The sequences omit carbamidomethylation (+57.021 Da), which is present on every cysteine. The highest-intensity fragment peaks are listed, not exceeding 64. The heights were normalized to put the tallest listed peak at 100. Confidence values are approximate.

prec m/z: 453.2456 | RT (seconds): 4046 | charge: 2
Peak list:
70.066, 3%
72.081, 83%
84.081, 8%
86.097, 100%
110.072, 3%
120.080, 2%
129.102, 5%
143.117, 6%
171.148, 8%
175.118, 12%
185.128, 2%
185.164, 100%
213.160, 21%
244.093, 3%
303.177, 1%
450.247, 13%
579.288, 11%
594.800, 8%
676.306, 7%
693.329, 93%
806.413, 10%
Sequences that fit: {"VINEFQR": "high"}
Theoretical neutral mass: 904.4767 Da | Error: -0.0 ppm | Explained intensity: 92% | Cleavages seen: 6 of 6 | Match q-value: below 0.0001 | Precursor neutral mass: 904.477 Da | Residues the ladder does not order: none
Fragment annotation:
m/z 72.081: immonium V
m/z 86.097: immonium L/I
m/z 120.080: immonium F
m/z 175.118: y1
m/z 185.164: a2
m/z 213.160: b2
m/z 244.093: internal-NE
m/z 303.177: y2
m/z 450.247: y3
m/z 579.288: y4
m/z 676.306: y5-NH3
m/z 693.329: y5
m/z 806.413: y6

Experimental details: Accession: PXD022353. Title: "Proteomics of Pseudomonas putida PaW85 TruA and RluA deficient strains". The sample is from Pseudomonas putida KT2440. Sample details: strain: PaW85 (KT2440 isogenic); material: whole cells; genotype: wild type; medium: M9 glucose + casamino acids; time: mid-log phase. enzyme=trypsin. The instrument used was LTQ Orbitrap XL.